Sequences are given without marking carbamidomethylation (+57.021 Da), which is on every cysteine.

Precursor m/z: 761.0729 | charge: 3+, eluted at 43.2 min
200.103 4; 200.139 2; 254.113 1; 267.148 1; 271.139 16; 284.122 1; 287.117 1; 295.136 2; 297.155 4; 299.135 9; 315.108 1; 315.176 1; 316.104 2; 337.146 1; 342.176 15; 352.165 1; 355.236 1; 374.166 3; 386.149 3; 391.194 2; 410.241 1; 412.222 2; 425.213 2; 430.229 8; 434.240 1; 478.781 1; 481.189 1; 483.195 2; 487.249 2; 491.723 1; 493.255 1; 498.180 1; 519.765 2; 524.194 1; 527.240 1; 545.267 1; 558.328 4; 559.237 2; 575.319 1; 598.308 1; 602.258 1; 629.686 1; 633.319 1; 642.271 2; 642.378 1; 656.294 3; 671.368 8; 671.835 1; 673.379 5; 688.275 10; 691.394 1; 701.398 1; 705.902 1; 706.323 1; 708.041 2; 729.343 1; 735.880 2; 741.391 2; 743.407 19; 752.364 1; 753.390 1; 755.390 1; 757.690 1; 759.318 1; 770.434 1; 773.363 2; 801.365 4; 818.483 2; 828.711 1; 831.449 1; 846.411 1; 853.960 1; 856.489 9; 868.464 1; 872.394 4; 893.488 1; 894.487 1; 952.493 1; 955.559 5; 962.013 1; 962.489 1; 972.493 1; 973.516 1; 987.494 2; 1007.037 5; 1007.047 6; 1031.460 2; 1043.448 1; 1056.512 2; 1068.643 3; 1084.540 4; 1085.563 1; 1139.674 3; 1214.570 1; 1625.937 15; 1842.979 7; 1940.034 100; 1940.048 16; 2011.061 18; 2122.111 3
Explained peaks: 430.229 [y4]; 558.328 [y5]; 743.407 [y7]; 856.489 [y8]; 955.559 [y9]; 1068.643 [y10]; 1139.674 [y11]; 691.394 [y13^2]; 1625.937 [y15]; 893.488 [y16^2]; 1842.979 [y17]; 1940.034 [y18]; 2011.061 [y19]; 271.139 [b3]; 342.176 [b4]; 656.294 [b7]; 200.139 [y2-18]; 412.222 [y4-18]; 962.013 [y18-17^2]; 2122.111 [y20-17]; 254.113 [b3-17]; 755.390 [parent-17^3]; 200.103 [internal AQ]; 284.122 [internal PDA]; 297.155 [internal QAP]; 386.149 [internal APGC]; 559.237 [internal PGCPF]; 688.275 [internal PGCPFE]
Candidates, best first:
  AAQAPGCPFEIALVLANKPDAK (99%)
PTMs: only the fixed ones
Theoretical neutral mass: 2280.1936 Da
Precursor error: +1.4 ppm
Matched intensity: 64%
Bonds covered: 13 of 21
From protein: Phosphoribosylglycinamide formyltransferase (purN, A0A0H3C8S7)
Location: 24-45
Taxon: Caulobacter vibrioides

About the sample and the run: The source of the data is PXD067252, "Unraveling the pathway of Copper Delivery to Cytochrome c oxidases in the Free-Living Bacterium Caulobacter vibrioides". In terms of species, the sample is from Caulobacter vibrioides NA1000. Conditions of this sample: strain: NA1000; material: whole cells. Peptides were produced with trypsin as the protease. The instrument was timsTOF Pro.